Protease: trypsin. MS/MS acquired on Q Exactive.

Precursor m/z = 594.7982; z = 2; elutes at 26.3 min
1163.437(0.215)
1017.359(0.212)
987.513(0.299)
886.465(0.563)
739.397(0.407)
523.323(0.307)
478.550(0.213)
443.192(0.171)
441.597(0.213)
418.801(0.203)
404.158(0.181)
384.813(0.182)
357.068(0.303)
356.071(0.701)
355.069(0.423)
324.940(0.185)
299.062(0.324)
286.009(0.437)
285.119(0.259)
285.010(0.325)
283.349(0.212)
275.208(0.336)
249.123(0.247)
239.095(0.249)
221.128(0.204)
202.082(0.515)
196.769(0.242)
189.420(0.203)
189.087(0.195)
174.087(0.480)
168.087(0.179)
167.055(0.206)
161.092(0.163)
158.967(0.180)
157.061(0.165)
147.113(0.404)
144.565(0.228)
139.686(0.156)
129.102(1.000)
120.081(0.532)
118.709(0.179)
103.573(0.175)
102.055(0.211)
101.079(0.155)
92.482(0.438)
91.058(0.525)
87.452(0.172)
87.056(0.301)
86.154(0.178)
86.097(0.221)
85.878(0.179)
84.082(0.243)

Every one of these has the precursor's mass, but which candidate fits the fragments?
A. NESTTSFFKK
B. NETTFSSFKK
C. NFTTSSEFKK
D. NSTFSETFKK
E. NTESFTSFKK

Final answer: D, NSTFSETFKK. Match counts for b and y ions: 2 for A, 2 for B, 2 for C, 7 for D and 2 for E.

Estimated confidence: confident
Explained peaks:
129.10  y1-H2O+
886.47  y7+
120.08  Imm-F
202.08  b2+
174.09  a2+
739.40  y6+
147.11  y1+
275.21  y2+
523.32  y4+
87.06  a1+
987.51  y8+
285.12  b3-H2O+
84.08  Imm-K-NH3
102.06  Imm-E